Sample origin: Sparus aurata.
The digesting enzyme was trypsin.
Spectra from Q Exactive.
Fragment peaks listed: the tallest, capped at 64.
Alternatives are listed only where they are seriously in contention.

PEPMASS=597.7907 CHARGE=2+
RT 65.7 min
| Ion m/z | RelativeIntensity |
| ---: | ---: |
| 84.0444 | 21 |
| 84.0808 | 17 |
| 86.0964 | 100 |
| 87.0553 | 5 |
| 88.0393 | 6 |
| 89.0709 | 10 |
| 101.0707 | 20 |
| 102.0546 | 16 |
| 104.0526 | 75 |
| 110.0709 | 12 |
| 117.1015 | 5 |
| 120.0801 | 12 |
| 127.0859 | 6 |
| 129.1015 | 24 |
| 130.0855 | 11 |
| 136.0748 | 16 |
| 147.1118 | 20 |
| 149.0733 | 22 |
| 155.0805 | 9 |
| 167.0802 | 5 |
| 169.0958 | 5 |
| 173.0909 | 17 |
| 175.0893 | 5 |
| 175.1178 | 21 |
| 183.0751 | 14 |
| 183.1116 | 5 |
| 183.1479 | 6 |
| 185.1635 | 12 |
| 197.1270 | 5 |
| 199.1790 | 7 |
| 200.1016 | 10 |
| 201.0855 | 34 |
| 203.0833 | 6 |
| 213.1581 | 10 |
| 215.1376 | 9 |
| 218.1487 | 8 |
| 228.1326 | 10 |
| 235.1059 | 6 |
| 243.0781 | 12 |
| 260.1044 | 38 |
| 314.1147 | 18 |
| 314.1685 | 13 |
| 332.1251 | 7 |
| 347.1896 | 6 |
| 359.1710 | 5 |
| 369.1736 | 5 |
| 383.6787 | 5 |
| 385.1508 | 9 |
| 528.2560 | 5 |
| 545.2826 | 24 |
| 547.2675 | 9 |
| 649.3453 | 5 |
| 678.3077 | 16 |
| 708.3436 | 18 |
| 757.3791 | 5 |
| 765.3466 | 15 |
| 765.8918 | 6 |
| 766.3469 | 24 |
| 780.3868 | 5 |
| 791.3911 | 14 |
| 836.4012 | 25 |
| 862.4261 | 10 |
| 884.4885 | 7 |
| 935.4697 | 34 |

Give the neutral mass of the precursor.
It comes to 1193.567 Da, via (m/z − 1.00728) × 2.

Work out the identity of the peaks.
y1 +R (175.12); y4 +PC(cam)I (545.28); y5 +Y (708.34); y6 +Q (836.40); y7 +V (935.47); b2 +MQ (260.10); b3 +V (359.17); y4-NH3 (528.26); b2-NH3 (243.08); imm. Q-NH3 (84.04); imm. L/I (86.10); imm. Q (101.07); imm. M (104.05); imm. Y (136.07)

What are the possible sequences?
{"MQVQYPC(cam)IR": 0.99}

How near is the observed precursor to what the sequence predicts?
By calculation the m/z is 597.7915, which means an error of -1.4 ppm.

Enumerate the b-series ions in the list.
b2 and b3.

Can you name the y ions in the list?
y1, y4, y5, y6 and y7.

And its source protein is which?
LLGL scribble cell polarity complex component 2 (LLGL2, A0A671VEE8), residues 895 to 903.